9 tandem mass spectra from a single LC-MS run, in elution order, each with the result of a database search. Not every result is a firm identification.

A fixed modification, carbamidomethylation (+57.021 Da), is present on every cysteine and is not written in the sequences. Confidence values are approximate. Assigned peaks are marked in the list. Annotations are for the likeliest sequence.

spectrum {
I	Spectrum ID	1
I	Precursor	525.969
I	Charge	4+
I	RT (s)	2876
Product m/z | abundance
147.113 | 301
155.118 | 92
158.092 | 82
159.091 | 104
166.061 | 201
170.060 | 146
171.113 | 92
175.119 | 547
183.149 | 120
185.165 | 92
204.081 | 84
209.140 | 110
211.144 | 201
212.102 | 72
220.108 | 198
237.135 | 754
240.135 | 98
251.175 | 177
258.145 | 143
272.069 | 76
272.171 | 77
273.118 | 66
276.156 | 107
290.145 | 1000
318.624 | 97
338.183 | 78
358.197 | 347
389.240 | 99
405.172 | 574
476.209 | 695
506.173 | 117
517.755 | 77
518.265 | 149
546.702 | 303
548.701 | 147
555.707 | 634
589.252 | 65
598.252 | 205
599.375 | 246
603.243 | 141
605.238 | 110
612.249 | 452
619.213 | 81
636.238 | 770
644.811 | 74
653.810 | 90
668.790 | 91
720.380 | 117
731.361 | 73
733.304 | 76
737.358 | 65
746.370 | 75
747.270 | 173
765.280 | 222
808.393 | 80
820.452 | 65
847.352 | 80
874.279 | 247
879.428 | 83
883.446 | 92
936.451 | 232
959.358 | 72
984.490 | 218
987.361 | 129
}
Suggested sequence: unassigned

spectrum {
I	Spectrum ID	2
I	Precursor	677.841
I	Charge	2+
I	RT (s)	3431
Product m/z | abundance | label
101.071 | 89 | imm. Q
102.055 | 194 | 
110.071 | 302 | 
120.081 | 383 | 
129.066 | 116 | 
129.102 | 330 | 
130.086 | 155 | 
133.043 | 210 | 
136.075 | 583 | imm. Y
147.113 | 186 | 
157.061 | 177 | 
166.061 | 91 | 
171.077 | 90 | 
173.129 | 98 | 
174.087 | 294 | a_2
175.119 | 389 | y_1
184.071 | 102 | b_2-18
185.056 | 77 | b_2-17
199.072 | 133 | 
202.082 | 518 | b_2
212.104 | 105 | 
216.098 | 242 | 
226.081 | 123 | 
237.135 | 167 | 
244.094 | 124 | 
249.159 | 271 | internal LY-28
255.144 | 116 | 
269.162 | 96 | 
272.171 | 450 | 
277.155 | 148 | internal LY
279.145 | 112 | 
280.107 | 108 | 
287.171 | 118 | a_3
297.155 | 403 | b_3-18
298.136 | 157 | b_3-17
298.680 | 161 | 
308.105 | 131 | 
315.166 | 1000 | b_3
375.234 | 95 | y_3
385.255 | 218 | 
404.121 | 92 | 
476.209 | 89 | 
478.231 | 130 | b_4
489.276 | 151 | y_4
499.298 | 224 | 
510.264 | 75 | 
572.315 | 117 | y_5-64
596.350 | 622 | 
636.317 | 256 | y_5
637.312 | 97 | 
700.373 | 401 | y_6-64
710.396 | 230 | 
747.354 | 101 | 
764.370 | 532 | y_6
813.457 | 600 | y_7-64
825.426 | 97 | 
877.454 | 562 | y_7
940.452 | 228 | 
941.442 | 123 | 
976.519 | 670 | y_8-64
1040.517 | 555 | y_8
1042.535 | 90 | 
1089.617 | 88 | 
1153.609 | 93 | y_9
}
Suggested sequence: NSLYLQM[Oxidation]NSLR
Probability: 85%
Could also be: another sequence or form [15%]
Monoisotopic mass: 1353.6711 Da

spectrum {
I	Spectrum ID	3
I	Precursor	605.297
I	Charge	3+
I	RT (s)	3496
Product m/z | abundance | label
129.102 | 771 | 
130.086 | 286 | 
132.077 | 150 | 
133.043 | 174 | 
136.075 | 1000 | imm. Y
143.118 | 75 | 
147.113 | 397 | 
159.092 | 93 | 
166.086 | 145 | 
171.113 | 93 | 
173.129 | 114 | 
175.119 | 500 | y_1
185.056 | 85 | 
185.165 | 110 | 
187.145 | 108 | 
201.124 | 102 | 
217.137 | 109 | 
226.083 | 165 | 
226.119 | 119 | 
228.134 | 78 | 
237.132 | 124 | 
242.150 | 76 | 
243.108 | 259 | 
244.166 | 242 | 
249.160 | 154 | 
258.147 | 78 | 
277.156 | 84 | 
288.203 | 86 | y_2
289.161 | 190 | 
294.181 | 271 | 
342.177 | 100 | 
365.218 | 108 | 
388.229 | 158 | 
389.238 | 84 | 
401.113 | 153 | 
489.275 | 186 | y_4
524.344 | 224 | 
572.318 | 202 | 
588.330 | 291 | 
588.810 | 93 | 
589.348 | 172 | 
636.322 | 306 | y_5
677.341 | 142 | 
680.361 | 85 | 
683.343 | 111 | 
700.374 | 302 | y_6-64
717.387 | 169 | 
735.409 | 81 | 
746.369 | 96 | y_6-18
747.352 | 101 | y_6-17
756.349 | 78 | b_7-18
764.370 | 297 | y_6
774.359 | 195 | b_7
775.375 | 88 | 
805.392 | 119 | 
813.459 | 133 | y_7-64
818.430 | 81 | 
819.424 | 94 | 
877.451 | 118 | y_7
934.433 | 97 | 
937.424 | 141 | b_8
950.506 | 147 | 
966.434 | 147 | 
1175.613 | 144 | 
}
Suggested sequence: DN[Deamidated]SKNTLYLQM[Oxidation]NSLR
Probability: 60%
Could also be: DNSKN[Deamidated]TLYLQM[Oxidation]NSLR [35%]
Localization is not certain.

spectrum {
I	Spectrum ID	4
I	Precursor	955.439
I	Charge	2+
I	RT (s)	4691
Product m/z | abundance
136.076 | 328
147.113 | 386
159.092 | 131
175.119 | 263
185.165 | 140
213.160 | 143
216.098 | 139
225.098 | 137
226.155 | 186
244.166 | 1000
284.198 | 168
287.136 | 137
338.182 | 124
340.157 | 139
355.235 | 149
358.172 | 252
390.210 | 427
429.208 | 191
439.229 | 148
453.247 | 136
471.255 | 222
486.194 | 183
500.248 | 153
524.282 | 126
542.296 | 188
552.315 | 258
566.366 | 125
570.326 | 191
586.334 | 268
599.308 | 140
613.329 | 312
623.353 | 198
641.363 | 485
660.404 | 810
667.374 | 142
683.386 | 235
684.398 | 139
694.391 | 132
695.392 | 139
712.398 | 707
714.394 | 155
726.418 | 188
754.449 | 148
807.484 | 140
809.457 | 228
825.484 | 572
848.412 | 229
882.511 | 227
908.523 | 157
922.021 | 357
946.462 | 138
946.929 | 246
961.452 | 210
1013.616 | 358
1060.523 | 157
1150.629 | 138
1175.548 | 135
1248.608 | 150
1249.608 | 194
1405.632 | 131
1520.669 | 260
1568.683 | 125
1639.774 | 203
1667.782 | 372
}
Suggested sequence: no confident match

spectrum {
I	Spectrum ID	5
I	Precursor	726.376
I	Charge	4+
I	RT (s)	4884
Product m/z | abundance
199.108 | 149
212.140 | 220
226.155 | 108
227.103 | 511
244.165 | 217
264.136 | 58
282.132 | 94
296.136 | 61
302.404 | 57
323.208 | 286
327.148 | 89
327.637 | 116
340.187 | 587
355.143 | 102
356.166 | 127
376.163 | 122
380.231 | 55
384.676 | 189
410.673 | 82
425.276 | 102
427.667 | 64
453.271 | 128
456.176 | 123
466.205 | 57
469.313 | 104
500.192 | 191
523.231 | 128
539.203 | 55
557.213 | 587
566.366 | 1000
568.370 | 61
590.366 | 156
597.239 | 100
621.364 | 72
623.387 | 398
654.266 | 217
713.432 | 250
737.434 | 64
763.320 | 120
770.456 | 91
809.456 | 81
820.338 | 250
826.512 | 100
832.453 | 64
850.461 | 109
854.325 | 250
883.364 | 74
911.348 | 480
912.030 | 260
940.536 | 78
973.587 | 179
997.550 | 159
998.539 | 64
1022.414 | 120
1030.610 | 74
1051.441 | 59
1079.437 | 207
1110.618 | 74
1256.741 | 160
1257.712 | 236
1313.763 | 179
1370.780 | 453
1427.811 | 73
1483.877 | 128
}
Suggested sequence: no reliable match

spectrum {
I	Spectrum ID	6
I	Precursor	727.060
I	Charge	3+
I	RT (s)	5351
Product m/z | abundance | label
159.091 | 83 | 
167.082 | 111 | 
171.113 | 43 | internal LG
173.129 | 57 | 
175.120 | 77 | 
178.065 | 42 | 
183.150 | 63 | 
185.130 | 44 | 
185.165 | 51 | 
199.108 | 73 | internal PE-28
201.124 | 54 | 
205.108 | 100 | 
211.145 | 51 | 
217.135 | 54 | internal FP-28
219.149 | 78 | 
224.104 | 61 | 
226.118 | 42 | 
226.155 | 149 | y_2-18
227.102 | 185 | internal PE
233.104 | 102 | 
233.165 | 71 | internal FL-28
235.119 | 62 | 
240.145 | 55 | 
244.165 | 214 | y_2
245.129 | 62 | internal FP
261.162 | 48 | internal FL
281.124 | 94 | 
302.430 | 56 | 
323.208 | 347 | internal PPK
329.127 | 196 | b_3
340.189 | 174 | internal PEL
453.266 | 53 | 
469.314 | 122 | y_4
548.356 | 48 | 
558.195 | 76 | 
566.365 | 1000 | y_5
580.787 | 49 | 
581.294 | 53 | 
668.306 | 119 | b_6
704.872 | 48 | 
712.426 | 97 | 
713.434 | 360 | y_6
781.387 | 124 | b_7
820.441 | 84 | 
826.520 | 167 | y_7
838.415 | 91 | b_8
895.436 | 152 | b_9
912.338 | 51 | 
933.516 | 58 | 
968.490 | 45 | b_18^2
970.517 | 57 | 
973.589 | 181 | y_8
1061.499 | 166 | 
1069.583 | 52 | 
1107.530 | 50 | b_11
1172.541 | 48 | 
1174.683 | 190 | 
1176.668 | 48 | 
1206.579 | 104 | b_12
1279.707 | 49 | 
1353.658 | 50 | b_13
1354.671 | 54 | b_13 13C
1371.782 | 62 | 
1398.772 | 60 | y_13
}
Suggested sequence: CPAPELLGGPS[Formyl]VFLFPPKPK
Probability: 85%
Could also be: another sequence or form [15%]
Monoisotopic mass: 2178.1547 Da

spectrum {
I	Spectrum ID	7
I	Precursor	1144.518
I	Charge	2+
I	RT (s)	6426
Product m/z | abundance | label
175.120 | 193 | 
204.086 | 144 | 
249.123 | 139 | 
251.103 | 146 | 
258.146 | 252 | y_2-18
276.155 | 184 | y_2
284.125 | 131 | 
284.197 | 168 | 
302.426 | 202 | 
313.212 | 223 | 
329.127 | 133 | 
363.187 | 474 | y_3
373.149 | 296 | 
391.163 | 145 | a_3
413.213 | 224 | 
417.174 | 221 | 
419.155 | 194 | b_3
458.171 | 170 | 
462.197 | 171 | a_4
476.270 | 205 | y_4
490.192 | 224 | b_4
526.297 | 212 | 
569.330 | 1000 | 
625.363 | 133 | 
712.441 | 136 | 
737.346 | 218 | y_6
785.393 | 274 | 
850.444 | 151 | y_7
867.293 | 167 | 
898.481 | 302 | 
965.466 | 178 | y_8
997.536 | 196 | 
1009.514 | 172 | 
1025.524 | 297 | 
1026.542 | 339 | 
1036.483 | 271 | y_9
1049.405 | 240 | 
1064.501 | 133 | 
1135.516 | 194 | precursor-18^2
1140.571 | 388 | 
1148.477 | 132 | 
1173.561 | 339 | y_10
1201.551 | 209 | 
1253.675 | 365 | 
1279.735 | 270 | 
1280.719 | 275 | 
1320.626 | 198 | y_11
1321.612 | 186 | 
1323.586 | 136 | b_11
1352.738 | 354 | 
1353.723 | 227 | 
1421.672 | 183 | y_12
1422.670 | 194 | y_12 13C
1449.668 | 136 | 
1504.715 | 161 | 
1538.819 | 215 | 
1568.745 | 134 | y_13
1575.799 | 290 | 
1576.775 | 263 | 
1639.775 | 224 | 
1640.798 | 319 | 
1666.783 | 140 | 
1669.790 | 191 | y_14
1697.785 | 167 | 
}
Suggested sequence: [Formyl]-EFNAETFTFHADICTLSEK
Probability: 45%
Could also be: EFNAET[Formyl]FTFHADICTLSEK [40%]; another sequence or form [15%]
Localization is not certain.

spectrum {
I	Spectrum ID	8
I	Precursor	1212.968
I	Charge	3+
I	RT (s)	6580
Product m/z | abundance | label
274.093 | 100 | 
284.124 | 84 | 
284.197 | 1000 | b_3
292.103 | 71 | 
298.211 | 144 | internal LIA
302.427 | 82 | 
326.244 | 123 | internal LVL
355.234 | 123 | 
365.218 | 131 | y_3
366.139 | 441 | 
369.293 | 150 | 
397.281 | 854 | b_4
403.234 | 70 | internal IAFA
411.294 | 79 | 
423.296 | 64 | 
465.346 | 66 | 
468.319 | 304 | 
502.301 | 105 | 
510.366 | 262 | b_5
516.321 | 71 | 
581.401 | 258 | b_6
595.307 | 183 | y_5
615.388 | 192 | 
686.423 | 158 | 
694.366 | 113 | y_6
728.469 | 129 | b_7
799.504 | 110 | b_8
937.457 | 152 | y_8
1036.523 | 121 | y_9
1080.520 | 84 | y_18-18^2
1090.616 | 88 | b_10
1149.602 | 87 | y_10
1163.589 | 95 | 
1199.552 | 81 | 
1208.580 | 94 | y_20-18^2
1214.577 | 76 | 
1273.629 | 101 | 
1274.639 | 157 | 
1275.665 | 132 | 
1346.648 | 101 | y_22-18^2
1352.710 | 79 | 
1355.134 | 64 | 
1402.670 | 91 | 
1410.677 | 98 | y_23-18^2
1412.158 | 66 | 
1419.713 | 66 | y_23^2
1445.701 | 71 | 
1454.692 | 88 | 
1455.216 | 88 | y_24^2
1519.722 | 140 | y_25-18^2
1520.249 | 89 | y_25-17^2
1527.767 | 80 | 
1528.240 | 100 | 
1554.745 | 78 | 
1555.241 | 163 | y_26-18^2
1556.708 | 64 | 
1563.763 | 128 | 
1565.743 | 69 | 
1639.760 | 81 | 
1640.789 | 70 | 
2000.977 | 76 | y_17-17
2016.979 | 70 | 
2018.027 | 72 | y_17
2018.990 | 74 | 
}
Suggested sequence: ALVLIAFAQYLQQCPFEDH[Oxidation]VKLVNEVTEFAK
Probability: 25%
Could also be: ALVLIAFAQYLQQCP[Oxidation]FEDHVKLVNEVTEFAK [15%]; another sequence or form [60%]
Localization is not certain.

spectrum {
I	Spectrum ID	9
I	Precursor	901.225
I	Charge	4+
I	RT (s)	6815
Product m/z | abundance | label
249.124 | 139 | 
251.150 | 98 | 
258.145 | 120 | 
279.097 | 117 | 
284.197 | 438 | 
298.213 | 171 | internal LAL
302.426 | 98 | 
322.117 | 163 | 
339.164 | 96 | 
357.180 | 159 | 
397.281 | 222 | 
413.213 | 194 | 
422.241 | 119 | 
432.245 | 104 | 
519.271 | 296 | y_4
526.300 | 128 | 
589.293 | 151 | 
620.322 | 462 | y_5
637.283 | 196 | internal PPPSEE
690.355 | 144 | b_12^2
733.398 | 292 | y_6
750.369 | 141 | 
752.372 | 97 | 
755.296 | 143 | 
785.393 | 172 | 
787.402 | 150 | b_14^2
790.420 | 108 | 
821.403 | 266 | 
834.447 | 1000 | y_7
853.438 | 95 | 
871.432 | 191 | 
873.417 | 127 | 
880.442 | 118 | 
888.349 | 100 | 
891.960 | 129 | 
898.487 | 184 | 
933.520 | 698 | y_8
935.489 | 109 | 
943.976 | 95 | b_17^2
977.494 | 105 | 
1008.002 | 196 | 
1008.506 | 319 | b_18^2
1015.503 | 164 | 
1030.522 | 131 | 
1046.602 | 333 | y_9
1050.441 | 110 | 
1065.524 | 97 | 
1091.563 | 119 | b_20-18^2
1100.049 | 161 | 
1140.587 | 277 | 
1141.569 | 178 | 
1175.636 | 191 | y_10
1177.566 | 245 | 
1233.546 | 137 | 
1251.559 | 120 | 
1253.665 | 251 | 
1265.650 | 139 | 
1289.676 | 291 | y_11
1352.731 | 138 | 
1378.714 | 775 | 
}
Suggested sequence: S[Formyl]GNTFRPEVHLLPPPSEELALNELVTLTCLAR
Probability: 20%
Could also be: SGNT[Formyl]FRPEVHLLPPPSEELALNELVTLTCLAR [15%]; another sequence or form [65%]
Localization is not certain.

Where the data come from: Material from Homo sapiens was analysed. Experimental condition: material: wound fluid; clinical group: fingertip amputation wound; treatment: silicone finger cap. Proteolysis: trypsin. MS used: Q Exactive HF.